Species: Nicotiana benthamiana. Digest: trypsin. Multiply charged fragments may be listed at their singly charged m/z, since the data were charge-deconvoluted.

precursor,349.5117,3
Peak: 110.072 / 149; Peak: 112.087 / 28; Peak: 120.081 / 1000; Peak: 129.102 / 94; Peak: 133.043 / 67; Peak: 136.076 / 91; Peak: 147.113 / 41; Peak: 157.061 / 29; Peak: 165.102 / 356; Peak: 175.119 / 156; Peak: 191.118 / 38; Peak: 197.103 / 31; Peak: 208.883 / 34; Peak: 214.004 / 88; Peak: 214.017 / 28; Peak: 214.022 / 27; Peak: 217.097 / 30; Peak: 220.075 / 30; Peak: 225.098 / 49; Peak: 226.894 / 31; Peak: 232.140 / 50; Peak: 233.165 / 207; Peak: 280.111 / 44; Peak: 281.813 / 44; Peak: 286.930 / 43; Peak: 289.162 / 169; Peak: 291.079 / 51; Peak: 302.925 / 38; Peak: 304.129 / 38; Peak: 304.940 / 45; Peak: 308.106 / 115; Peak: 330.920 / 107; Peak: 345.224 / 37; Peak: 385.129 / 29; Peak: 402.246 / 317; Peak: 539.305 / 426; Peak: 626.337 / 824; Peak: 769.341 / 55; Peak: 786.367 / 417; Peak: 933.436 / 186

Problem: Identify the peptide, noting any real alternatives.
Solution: LFC(cam)SHLNR (high)

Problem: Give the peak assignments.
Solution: 120.081 = F immonium | 626.337 = y5 | 539.305 = y4 | 786.367 = y6 | 402.246 = y3 | 233.165 = a2 | 933.436 = y7 | 289.162 = y2 | 175.119 = y1 | 110.072 = H immonium | 308.106 = int(FC(cam)) | 133.043 = C(cam) immonium | 769.341 = y6-NH3 | 225.098 = int(SH) | 280.111 = int(FC(cam)-CO) | 197.103 = int(SH-CO) | 385.129 = int(C(cam)SH) | 112.087 = R-NH3 immonium